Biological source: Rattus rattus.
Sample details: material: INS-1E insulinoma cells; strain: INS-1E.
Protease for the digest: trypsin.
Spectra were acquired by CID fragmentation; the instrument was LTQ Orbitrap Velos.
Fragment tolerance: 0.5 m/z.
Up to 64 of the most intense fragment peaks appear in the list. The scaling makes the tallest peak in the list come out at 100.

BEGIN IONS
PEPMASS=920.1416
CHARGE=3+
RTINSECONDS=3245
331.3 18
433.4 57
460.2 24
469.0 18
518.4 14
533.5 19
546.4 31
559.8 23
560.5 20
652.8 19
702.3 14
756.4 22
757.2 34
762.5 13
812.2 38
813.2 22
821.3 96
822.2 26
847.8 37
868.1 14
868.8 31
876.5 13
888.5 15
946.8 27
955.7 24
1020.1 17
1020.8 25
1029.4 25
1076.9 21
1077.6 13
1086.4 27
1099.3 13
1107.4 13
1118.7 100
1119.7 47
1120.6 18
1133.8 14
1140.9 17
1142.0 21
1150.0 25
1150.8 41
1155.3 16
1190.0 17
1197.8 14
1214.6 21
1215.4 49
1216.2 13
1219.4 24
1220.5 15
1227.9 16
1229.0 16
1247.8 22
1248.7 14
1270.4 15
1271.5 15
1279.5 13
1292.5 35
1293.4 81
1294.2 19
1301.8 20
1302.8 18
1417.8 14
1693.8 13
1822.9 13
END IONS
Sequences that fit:
* [iTRAQ8plex]-QLPFRGDEGIFEESFIEERR - 0.99
Calculated mass: 2757.4029 Da; Error: +0.0 ppm; Intensity explained: 50%
Ions assigned: 331.3: y2, 460.2: y3, 469.0: y7^2+, 533.5: y8^2+, 756.4: y12^2+, 821.3: y13^2+, 1107.4: y18^2+, 433.4: b1, 546.4: b2, 1118.7: b7, 1247.8: b8, 1417.8: b10, 1693.8: b12, 847.8: b12^2+, 1822.9: b13, 955.7: b14^2+, 1029.4: b15^2+, 1214.6: b18^2+, 1292.5: b19^2+, 812.2: y13-H2O^2+, 1020.1: b15-H2O^2+, 1076.9: b16-H2O^2+, 518.4: a2, 762.5: a4, 946.8: b5 or b14-H2O^2+, 1119.7: b7 isotope, 1248.7: b8 isotope